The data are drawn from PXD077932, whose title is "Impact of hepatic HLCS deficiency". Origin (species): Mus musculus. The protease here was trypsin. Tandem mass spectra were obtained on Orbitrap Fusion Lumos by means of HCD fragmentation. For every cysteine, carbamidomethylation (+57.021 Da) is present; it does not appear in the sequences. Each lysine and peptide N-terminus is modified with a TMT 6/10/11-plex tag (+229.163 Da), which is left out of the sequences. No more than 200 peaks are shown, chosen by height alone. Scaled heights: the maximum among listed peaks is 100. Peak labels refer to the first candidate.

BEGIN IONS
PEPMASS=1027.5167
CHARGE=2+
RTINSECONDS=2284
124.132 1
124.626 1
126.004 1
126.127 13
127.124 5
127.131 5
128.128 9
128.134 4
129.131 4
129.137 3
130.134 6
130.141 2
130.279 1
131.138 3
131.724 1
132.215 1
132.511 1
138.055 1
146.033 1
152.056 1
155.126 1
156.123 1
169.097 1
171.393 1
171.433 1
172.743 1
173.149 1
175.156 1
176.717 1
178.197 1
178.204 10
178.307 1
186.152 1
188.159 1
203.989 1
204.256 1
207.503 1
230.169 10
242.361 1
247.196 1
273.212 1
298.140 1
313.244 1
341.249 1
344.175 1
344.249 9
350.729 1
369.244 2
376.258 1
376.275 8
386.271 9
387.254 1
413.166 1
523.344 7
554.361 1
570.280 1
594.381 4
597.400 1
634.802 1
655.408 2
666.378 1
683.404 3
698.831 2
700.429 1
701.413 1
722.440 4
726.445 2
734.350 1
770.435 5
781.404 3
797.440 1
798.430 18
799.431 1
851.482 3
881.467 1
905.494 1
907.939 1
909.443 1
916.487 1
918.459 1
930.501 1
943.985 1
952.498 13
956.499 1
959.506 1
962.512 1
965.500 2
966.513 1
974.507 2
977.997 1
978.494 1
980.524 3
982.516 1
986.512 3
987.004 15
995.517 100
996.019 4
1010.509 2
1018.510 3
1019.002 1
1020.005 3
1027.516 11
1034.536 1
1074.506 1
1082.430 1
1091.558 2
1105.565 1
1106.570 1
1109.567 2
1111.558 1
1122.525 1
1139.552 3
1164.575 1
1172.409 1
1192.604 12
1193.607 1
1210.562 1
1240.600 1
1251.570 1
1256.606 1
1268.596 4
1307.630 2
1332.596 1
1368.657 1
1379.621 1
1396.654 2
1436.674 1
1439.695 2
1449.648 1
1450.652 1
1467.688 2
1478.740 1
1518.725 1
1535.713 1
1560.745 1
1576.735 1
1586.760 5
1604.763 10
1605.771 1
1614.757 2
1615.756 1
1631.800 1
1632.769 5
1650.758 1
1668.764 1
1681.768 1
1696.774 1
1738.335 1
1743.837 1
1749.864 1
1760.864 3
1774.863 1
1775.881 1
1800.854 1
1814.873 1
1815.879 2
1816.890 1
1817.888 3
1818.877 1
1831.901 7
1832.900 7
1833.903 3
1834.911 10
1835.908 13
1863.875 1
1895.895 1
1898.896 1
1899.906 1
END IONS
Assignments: 995.517 (parent-64^2+), 798.430 (b5), 126.127 (tag reporter), 1192.604 (y8-64), 1027.516 (parent^2+), 1604.763 (y12-64), 230.169 (tag ion), 386.271 (b1), 128.128 (tag reporter), 376.275 (y1), 523.344 (y2), 130.134 (tag reporter), 127.131 (tag reporter), 770.435 (a5), 127.124 (tag reporter), 594.381 (y3), 722.440 (y4), 1268.596 (b9-64), 996.019 (parent-64^2+ iso1), 129.131 (tag reporter), 128.134 (tag reporter), 129.137 (tag reporter), 980.524 (y6), 683.404 (b4), 1018.510 (parent-18^2+), 781.404 (b5-17), 131.138 (tag reporter), 1139.552 (b8-64), 851.482 (y5), 1307.630 (y9-64), 1467.688 (b11-64), 1109.567 (y7), 1010.509 (b7-64), 130.141 (tag reporter), 1091.558 (y7-18), 1614.757 (b12-64), 655.408 (a4), 1396.654 (b10-64), 1256.606 (y8), 666.378 (b4-17), 1668.764 (y12), 1605.771 (y12-64 iso1), 881.467 (b6-64), 1193.607 (y8-64 iso1), 962.512 (y6-18), 554.361 (b3), 1074.506 (b7), 1650.758 (y12-18), 1615.756 (b12-64 iso1), 413.166 (int PAED), 1436.674 (y10-64), 1332.596 (b9), 799.431 (b5 iso1), 298.140 (int PAE)
Possible sequences:
1. RPAEDM[Oxidation]EEEQAFK | 0.99
Modifications: oxidation on M6
Formula: C82[13C]8H142N20[15N]2O30S
Precursor error: -0.2 ppm
Intensity explained: 62%
Cleavages seen: 11 of 12
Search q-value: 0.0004
Protein match: Heterogeneous nuclear ribonucleoprotein K (Hnrnpk, P61979)
Location: 22-34
Species: Mus musculus
Measured neutral mass: 2053.019 Da
Order taken from the database: P2-A3